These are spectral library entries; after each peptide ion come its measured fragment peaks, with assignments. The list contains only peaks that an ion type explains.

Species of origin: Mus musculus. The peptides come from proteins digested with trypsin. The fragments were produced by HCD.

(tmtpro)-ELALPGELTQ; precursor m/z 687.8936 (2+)
1. (147.076,21) y1
2. (155.081,8) int PG
3. (215.139,2) int LT
4. (230.113,4) y2-H2O
5. (231.097,4) y2-NH3
6. (243.134,1) int EL
7. (248.124,23) y2
8. (284.124,27) int PGE
9. (300.155,1) int GEL
10. (305.213,2) tag ion
11. (343.197,4) y3-H2O
12. (361.207,2) y3
13. (397.208,11) int LPGE
14. (434.257,8) b1
15. (498.256,3) int PGELT
16. (547.341,10) b2
17. (590.383,3) a3
18. (618.378,51) b3
19. (626.314,6) y6-H2O
20. (644.324,15) y6
21. (678.893,2) p-H2O(2+)
22. (703.468,6) a4
23. (731.462,100) b4
24. (757.410,1) y7
25. (885.535,5) b6
26. (986.583,3) a7
27. (1014.578,24) b7
28. (1099.668,1) a8
29. (1127.662,9) b8
30. (1210.701,1) b9-H2O
31. (1228.710,3) b9
Chance of being right: 99%

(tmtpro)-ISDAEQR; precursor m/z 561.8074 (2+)
1. (157.108,4) y1-H2O
2. (158.092,13) y1-NH3
3. (175.119,49) y1
4. (285.167,4) y2-H2O
5. (286.151,18) y2-NH3
6. (303.177,100) y2
7. (305.213,6) tag ion
8. (390.303,8) a1
9. (418.298,21) b1
10. (503.257,80) y4
11. (505.331,4) b2
12. (620.357,63) b3
13. (691.394,18) b4
14. (705.316,11) y6
15. (792.444,5) a5
16. (820.437,39) b5
Chance of being right: 98%

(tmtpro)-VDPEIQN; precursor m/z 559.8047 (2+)
1. (199.107,1) int PE-CO
2. (227.102,4) int PE
3. (242.150,9) int IQ
4. (243.109,23) y2-H2O
5. (244.093,15) y2-NH3
6. (261.119,11) y2
7. (305.214,2) tag ion
8. (357.176,1) y3-NH3
9. (374.203,1) y3
10. (376.288,2) a1
11. (404.283,9) b1
12. (519.309,44) b2
13. (616.362,6) b3
14. (717.410,7) a4
15. (745.403,100) b4
16. (830.493,8) a5
17. (840.479,1) b5-H2O
18. (858.488,30) b5
19. (986.547,4) b6
Chance of being right: 99%

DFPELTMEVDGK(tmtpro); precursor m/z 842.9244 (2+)
1. (120.081,14) F immonium
2. (199.107,31) int PE-CO
3. (215.139,5) int LT
4. (227.102,100) int PE
5. (235.108,19) a2
6. (263.103,9) b2
7. (305.214,11) tag ion
8. (340.187,39) int PEL
9. (360.155,5) b3
10. (362.138,6) int TME
11. (441.235,16) int PELT
12. (451.320,50) y1
13. (489.198,10) b4
14. (508.341,79) y2
15. (572.273,5) int PELTM
16. (574.287,7) a5
17. (602.283,7) b5
18. (623.368,100) y3
19. (685.318,12) b6-H2O
20. (701.316,16) int PELTME
21. (702.872,7) y10-H2O(2+)
22. (703.329,9) b6
23. (711.876,18) y10(2+)
24. (722.436,62) y4
25. (816.356,8) b7-H2O
26. (833.471,14) y5-H2O
27. (851.479,59) y5
28. (982.518,63) y6
29. (1065.560,5) y7-H2O
30. (1083.567,68) y7
31. (1196.649,19) y8
32. (1422.747,6) y10
Chance of being right: 99%

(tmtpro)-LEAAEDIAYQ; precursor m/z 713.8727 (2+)
1. (136.076,24) Y immonium
2. (143.081,1) int AA
3. (147.076,38) y1
4. (201.087,2) int EA
5. (207.113,4) int AY-CO
6. (227.066,3) int ED-H2O
7. (235.108,1) int AY
8. (245.077,8) int ED
9. (292.129,1) y2-H2O
10. (293.112,4) y2-NH3
11. (310.139,24) y2
12. (316.114,4) int AED
13. (381.176,1) y3
14. (387.151,2) int AAED
15. (418.298,7) b1
16. (547.340,11) b2
17. (618.377,18) b3
18. (689.415,22) b4
19. (818.457,13) b5
20. (915.474,2) b6-H2O
21. (933.483,100) b6
22. (1018.573,2) a7
23. (1046.567,24) b7
24. (1089.616,1) a8
25. (1099.591,2) b8-H2O
26. (1117.605,34) b8
27. (1252.670,1) a9
28. (1280.668,3) b9
Chance of being right: 99%

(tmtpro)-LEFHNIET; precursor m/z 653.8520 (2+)
1. (120.081,3) F immonium
2. (200.139,7) int NI-CO
3. (228.134,4) int NI
4. (231.098,4) y2-H2O
5. (243.134,1) int IE
6. (249.108,1) y2
7. (252.109,5) int HN
8. (285.135,2) int FH
9. (357.177,2) int NIE
10. (390.304,1) a1
11. (399.177,3) int FHN
12. (416.238,41) b4(2+)
13. (418.299,4) b1
14. (464.255,2) b5-H2O(2+)
15. (464.746,1) b5-NH3(2+)
16. (473.259,100) b5(2+)
17. (494.235,1) int HNIE
18. (519.347,1) a2
19. (520.797,1) b6-H2O(2+)
20. (529.802,20) b6(2+)
21. (547.342,18) b2
22. (585.810,6) b7-NH3(2+)
23. (594.323,19) b7(2+)
24. (613.293,2) y5
25. (644.847,2) p-H2O(2+)
26. (645.339,3) p-NH3(2+)
27. (666.415,6) a3
28. (694.410,45) b3
29. (803.475,5) a4
30. (831.469,11) b4
31. (945.512,3) b5
Chance of being right: 99%